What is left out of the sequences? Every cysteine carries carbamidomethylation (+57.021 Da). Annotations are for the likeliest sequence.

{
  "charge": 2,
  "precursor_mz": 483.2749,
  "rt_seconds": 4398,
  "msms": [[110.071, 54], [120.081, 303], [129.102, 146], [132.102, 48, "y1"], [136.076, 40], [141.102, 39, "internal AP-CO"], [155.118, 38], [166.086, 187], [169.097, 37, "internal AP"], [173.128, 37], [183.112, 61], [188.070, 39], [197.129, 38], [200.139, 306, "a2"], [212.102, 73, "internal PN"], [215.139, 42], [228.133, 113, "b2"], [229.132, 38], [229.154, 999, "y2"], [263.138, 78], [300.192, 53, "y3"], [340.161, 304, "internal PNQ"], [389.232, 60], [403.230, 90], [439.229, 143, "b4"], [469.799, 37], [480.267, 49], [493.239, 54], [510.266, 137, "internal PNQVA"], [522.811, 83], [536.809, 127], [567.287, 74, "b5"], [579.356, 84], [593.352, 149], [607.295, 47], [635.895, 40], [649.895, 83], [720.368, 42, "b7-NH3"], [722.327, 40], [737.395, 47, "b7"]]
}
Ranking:
#1 NLPNQVAPL, probability 99%
Mods: none; Chemical formula: C43H72N12O13; Mass error: +1.1 ppm; Bond coverage: 6 of 8; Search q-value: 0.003; From protein: Protein bassoon (BSN, Q9UPA5)

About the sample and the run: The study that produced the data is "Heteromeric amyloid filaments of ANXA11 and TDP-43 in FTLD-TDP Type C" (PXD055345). The sample was taken from Homo sapiens. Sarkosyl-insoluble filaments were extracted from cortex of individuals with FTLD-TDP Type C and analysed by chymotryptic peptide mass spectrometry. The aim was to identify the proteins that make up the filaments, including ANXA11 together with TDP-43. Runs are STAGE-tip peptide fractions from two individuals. Conditions of this sample: material: prefrontal cortex, sarkosyl-insoluble filament extract; clinical group: FTLD-TDP type C; extract: sarkosyl-insoluble, chymotrypsin digest; fraction: 2. Enzyme: chymotrypsin. Fragment spectra were generated by HCD and measured on Q Exactive Plus.